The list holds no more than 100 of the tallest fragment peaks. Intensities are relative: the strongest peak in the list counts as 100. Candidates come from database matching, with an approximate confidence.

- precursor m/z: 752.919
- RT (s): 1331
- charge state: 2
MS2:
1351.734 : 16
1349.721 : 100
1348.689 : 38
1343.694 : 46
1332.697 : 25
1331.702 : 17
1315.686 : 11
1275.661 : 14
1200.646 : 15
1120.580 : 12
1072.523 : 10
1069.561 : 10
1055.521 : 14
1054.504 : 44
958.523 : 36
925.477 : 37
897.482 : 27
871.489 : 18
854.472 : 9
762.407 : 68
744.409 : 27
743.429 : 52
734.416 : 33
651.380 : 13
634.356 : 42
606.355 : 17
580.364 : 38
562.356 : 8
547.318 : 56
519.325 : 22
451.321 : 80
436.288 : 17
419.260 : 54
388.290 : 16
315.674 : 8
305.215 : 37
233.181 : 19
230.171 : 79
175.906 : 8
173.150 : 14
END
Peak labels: 451.321 is y1 +K[TMTpro], 580.364 is y2 +E, 743.429 is y3 +Y, 871.489 is y4 +Q, 958.523 is y5 +S, 419.260 is b1 +[TMTpro]-N, 547.318 is b2 +Q, 634.356 is b3 +S, 762.407 is b4 +Q, 925.477 is b5 +Y, 1054.504 is b6 +E, 562.356 is y2-H2O, 854.472 is y4-NH3, 1069.561 is y6-NH3, 519.325 is a2, 606.355 is a3, 734.416 is a4, 897.482 is a5, 744.409 is precursor-NH3^2, 305.215 is intact tag
Sequences that fit:
* [TMTpro]-NQSQYEK[TMTpro] [very strong, 99%]
Mods: a TMTpro tag on the N-terminus and a TMTpro tag on K7
Molecular formula: C53[13C]14H107N13[15N]4O21
Calculated mass: 1503.8179 Da
Matched intensity: 59%
Backbone bonds with an ion: 6 of 6
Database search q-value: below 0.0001
Protein: Kinesin-like protein KIF21A (Kif21a, Q9QXL2)
Protein positions: 750-756
Observed mass: 1503.823 Da
Stretches of unproven order: none

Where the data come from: The sample under study is from Mus musculus. Conditions of this sample: material: medial prefrontal cortex. Peptides were produced with trypsin as the protease. The spectra were recorded on Orbitrap Fusion Lumos.